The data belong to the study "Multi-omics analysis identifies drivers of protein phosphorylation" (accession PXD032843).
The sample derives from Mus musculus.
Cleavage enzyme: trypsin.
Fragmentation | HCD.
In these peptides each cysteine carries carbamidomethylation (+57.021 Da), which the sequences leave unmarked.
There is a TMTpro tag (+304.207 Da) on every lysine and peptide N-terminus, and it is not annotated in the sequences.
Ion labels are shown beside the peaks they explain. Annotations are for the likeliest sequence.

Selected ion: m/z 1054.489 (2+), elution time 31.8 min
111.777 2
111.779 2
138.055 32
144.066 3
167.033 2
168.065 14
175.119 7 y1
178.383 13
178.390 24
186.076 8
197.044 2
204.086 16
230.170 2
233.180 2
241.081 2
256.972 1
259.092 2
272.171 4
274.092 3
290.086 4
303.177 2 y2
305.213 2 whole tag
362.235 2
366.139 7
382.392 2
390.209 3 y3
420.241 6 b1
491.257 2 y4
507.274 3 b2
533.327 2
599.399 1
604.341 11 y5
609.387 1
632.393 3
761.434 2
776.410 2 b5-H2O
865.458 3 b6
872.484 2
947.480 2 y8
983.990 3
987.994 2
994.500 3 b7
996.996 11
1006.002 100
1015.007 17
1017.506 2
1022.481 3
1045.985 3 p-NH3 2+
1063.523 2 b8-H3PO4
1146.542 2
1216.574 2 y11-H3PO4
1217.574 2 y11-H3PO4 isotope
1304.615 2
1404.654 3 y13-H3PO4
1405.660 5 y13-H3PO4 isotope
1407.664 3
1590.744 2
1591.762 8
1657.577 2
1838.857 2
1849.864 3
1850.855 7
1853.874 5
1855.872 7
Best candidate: DSVTSAES(+79.97)VEDLTSQR
Estimated confidence: strong
Modifications: phosphorylation on S8 | Chemical formula: C76[13C]7H140N21[15N]2O38P | Intensity explained: 15% | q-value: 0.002 | Species: Mus musculus